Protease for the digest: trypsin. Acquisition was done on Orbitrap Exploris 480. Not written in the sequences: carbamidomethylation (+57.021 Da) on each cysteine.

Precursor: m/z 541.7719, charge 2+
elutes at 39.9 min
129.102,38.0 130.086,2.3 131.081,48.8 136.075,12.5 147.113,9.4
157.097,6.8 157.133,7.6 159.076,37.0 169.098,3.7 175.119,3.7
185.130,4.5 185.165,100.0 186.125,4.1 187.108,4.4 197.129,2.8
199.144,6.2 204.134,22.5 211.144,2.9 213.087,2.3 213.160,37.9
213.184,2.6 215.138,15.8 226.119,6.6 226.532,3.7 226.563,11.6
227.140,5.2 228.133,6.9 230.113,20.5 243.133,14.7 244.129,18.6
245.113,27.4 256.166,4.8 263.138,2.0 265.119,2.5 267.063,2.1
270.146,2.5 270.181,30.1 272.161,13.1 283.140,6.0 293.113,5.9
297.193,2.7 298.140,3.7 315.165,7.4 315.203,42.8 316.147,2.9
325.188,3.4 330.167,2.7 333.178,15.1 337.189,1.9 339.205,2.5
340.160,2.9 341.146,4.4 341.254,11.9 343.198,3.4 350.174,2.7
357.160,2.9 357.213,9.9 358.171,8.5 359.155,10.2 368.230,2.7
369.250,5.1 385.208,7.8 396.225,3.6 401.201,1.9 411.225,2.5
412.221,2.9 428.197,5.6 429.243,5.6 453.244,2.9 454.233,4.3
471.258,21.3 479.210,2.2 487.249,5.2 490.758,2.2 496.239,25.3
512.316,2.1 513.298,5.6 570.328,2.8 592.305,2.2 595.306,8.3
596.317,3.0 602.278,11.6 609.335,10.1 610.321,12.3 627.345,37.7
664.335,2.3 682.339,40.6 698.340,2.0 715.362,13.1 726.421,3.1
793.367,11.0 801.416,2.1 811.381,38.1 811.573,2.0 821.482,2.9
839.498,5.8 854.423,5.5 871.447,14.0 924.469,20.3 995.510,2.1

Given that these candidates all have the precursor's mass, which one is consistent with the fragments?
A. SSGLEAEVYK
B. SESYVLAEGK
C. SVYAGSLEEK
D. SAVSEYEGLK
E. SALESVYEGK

SALESVYEGK, candidate E. Matching b and y ions: 3 for A, 4 for B, 4 for C, 5 for D and 12 for E.

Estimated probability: 0.99
Peak labels: [(129.102, "y1-H2O"), (130.086, "y1-NH3"), (131.081, "a2"), (136.075, "imm(Y)"), (147.113, "y1"), (159.076, "b2"), (186.125, "y2-H2O"), (187.108, "y2-NH3"), (204.134, "y2"), (272.161, "b3"), (315.165, "y3-H2O"), (316.147, "y3-NH3"), (330.167, "int LES"), (333.178, "y3"), (350.174, "int SVY"), (401.201, "b4"), (479.210, "y4-NH3"), (496.239, "y4"), (595.306, "y5"), (664.335, "y6-H2O"), (682.339, "y6"), (793.367, "y7-H2O"), (811.381, "y7"), (924.469, "y8"), (995.510, "y9")]